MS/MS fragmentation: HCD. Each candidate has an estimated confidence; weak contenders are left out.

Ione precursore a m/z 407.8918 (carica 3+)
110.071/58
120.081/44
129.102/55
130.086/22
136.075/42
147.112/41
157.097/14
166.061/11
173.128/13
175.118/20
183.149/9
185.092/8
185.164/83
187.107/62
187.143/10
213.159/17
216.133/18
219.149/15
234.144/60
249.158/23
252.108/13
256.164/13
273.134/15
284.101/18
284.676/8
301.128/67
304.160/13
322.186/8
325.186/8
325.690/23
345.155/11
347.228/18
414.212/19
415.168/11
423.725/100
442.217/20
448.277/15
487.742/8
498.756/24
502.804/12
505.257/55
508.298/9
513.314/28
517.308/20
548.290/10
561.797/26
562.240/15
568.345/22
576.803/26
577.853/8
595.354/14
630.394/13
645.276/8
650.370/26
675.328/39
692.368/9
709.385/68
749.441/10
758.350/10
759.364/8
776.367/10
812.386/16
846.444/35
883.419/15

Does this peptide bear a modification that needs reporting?
None to report.

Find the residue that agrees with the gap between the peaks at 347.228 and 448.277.
The spacing of 101.049 matches threonine (T), whose residue mass is 101.048.

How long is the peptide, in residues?
Length: 10 residues.

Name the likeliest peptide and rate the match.
1) VLYHNFTISK, almost certain

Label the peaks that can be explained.
  423.725 y7(2+)
  185.164 a2
  709.385 y6
  301.128 int YH
  234.144 y2
  110.071 H immonium
  505.257 y8(2+)
  129.102 y1-H2O
  120.081 F immonium
  136.075 Y immonium
  147.112 y1
  846.444 y7
  561.797 y9(2+)
  130.086 y1-NH3
  414.212 int LYH
  216.133 y2-H2O
  347.228 y3
  213.159 b2
  562.240 int YHNF
  448.277 y4
  273.134 int YH-CO
  252.108 int HN
  415.168 int YHN